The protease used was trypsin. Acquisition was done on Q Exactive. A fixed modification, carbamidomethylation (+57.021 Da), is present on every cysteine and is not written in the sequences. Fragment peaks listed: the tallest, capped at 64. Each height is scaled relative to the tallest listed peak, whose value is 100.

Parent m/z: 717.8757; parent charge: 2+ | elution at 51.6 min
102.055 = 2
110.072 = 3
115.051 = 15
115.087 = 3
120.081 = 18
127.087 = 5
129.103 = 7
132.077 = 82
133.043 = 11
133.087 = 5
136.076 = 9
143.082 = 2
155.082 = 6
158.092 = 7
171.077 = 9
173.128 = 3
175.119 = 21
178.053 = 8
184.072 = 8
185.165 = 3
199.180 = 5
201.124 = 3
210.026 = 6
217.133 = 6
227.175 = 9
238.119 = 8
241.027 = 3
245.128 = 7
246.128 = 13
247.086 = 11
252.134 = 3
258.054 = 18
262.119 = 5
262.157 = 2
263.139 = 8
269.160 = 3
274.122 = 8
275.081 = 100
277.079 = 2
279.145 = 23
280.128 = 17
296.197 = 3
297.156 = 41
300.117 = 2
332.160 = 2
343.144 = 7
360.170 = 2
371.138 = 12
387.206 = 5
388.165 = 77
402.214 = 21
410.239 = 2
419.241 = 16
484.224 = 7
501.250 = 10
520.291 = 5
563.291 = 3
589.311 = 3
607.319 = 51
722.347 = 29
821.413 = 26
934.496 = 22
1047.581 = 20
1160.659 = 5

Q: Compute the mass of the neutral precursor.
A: 1433.737 Da. Working: subtract the proton mass 1.00728 from the m/z, then multiply by 2.

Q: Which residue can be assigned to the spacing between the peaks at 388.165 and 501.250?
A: With a residue mass of 113.084, leucine or isoleucine (L/I) matches the gap of 113.085.

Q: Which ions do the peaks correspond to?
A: 175.119: y1 | 419.241: y3 | 520.291: y4 | 607.319: y5 | 722.347: y6 | 821.413: y7 | 934.496: y8 | 1047.581: y9 | 1160.659: y10 | 275.081: b2 | 388.165: b3 | 501.250: b4 | 158.092: y1-NH3 | 402.214: y3-NH3 | 589.311: y5-H2O | 258.054: b2-NH3 | 371.138: b3-NH3 | 484.224: b4-NH3 | 247.086: a2 | 360.170: a3 | 199.180: internal IL-CO | 217.133: internal PF-CO | 227.175: internal IL | 245.128: internal PF | 246.128: internal CI-CO | 274.122: internal CI | 387.206: internal CIL | 120.081: imm. F | 133.043: imm. C(cam)

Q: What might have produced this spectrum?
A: NCILLVDSTPFR (99%)